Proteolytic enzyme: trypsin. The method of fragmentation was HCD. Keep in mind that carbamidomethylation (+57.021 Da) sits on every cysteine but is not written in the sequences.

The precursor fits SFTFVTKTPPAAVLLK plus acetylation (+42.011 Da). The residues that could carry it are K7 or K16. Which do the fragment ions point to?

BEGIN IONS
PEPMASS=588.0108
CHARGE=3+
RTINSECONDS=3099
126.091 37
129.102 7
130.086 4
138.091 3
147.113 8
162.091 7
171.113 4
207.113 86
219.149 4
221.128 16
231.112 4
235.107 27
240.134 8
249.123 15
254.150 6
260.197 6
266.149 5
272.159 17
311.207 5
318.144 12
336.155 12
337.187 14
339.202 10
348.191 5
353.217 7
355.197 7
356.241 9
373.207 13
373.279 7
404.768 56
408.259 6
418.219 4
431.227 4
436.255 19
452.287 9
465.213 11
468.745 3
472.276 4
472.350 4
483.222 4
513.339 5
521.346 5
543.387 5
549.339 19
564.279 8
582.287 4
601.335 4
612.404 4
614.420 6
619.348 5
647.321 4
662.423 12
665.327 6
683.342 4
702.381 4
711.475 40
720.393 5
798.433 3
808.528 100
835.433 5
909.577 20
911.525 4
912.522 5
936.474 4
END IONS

Answer: K7 (SFTFVTK(ac)TPPAAVLLK). When tested against y8^2+ at 404.768, y7 at 711.475 and y8 at 808.528, the placement at K7 holds and the placement at K16 does not.

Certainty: good
Annotated peaks: [(808.53, "y8"), (207.11, "a2"), (404.77, "y8^2+"), (711.48, "y7"), (126.09, "imm(K(ac)-NH3)"), (235.11, "b2"), (909.58, "y9"), (436.26, "PPAAV internal"), (549.34, "PPAAVL internal"), (272.16, "TK(ac) internal"), (221.13, "FT-CO internal"), (249.12, "FT internal"), (337.19, "PPAA internal"), (373.21, "TK(ac)T internal"), (318.14, "b3-H2O"), (336.16, "b3"), (465.21, "b4-H2O"), (339.20, "PAAV internal"), (452.29, "PAAVL internal"), (356.24, "y7^2+"), (240.13, "PAA internal"), (147.11, "y1"), (564.28, "b5-H2O"), (373.28, "y3"), (129.10, "y1-H2O"), (355.20, "TK(ac)T-H2O internal"), (260.20, "y2"), (665.33, "b6-H2O"), (614.42, "y6"), (254.15, "TK(ac)-H2O internal"), (348.19, "TFV internal"), (835.43, "b7-H2O"), (543.39, "y5"), (266.15, "PPA internal"), (936.47, "b8-H2O"), (130.09, "y1-NH3"), (582.29, "b5"), (472.35, "y4"), (683.34, "b6"), (171.11, "AV internal"), (231.11, "FT-H2O internal"), (483.22, "b4"), (418.22, "b7-H2O^2+"), (472.28, "VTK(ac)T internal"), (468.75, "b8-H2O^2+")]